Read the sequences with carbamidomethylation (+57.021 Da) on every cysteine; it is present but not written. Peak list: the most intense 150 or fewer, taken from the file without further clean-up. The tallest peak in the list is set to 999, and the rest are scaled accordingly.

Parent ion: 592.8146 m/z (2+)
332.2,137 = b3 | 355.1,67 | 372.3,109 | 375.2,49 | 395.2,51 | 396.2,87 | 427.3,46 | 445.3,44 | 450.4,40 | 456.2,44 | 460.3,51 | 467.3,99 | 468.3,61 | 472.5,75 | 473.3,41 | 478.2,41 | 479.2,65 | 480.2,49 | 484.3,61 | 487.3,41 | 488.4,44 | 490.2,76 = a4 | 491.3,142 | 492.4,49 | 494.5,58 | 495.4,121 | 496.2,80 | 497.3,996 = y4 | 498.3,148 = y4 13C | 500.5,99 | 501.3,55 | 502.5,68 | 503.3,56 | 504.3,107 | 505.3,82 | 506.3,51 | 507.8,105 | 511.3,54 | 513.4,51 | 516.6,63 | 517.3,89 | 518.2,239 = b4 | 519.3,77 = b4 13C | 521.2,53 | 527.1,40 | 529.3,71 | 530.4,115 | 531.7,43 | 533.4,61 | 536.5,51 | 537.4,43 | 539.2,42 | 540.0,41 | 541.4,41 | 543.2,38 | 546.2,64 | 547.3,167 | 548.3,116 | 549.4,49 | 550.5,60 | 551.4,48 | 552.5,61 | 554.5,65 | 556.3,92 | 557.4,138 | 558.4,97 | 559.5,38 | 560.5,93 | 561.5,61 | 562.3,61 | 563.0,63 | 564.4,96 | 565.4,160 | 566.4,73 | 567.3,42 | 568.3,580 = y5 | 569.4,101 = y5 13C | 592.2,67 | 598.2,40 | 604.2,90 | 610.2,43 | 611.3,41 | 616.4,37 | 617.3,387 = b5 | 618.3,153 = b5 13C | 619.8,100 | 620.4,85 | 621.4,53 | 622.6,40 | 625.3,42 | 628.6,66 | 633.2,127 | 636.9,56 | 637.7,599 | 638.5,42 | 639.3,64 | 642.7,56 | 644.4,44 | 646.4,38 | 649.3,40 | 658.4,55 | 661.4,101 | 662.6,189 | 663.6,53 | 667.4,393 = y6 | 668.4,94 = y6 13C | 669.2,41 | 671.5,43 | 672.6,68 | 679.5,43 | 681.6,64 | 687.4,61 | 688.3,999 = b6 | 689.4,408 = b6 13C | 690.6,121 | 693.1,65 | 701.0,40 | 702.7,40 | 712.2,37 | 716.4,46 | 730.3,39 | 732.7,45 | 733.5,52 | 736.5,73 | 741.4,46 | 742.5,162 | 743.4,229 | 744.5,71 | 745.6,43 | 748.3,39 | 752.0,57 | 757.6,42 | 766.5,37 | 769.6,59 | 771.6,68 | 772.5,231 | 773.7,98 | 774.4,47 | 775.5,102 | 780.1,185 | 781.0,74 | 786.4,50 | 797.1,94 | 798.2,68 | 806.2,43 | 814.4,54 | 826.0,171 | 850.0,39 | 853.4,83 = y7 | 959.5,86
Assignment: [Delta:H(2)C(2)]-SAFWVAPPQR [fairly high, 85%]; else other [very low, 15%]
Modified residues: an acetaldehyde adduct on the N-terminus
Calculated monoisotopic mass: 1183.6138 Da
Precursor mass error: +0.7 ppm
Explained intensity: 33%
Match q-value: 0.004
Taxon: Trypanosoma cruzi
Order not fixed by the main ion series: S1-F3, P7-R10

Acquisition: Sampled organism(s): Trypanosoma cruzi Dm28c. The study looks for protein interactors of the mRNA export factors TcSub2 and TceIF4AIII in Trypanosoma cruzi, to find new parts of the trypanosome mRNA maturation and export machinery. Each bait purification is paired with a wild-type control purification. enzyme=trypsin. Instrument: LTQ Orbitrap XL ETD. Fragment tolerance: 0.5 m/z.